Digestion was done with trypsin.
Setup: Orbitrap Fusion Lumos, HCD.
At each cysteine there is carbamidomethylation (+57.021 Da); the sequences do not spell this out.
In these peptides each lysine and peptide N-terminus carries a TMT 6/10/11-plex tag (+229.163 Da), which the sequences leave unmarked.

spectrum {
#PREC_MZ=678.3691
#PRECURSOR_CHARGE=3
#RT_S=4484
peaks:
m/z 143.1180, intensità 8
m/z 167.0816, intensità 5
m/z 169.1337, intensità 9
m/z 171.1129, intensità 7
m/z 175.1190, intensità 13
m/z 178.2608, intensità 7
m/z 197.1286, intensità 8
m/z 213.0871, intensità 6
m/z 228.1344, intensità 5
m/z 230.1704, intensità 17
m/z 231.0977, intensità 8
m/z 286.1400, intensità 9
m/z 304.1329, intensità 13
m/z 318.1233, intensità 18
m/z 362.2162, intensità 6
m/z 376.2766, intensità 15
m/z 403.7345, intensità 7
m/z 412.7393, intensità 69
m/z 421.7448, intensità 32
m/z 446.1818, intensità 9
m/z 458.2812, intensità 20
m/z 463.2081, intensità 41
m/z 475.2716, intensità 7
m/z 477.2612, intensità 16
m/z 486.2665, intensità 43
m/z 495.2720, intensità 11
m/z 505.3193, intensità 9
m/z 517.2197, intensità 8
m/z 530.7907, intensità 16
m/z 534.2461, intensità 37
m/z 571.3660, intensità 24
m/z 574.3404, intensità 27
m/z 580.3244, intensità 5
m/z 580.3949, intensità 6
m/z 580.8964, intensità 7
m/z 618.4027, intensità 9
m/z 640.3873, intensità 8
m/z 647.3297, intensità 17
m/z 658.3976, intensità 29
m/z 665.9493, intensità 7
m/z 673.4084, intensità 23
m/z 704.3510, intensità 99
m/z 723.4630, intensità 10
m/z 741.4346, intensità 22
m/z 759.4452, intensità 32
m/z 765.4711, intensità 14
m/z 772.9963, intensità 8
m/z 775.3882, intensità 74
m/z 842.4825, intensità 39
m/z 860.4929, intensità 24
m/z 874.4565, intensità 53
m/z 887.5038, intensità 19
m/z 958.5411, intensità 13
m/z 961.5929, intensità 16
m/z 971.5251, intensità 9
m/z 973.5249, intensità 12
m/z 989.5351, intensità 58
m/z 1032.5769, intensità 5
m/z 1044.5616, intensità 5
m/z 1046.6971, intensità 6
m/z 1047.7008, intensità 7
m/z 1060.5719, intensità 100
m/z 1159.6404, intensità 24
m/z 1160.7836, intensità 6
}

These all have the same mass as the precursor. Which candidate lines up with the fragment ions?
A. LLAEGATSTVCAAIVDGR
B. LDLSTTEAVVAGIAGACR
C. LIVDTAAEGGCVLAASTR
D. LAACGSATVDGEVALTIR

B, which is LDLSTTEAVVAGIAGACR.

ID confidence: 0.99
Fragment assignments: 143.1180 = AV-CO internal; 171.1129 = AV internal; 175.1190 = y1; 213.0871 = TE-H2O internal; 228.1344 = VAG internal; 230.1704 = intact tag; 231.0977 = TE internal; 318.1233 = y2-NH3; 446.1818 = y4-NH3; 458.2812 = b2; 463.2081 = y4; 517.2197 = y5-NH3; 534.2461 = y5; 571.3660 = b3; 640.3873 = b4-H2O; 647.3297 = y6; 658.3976 = b4; 704.3510 = y7; 741.4346 = b5-H2O; 759.4452 = b5; 775.3882 = y8; 842.4825 = b6-H2O; 860.4929 = b6; 874.4565 = y9; 971.5251 = b7-H2O; 973.5249 = y10; 989.5351 = b7; 1032.5769 = a8; 1044.5616 = y11; 1060.5719 = b8; 1159.6404 = b9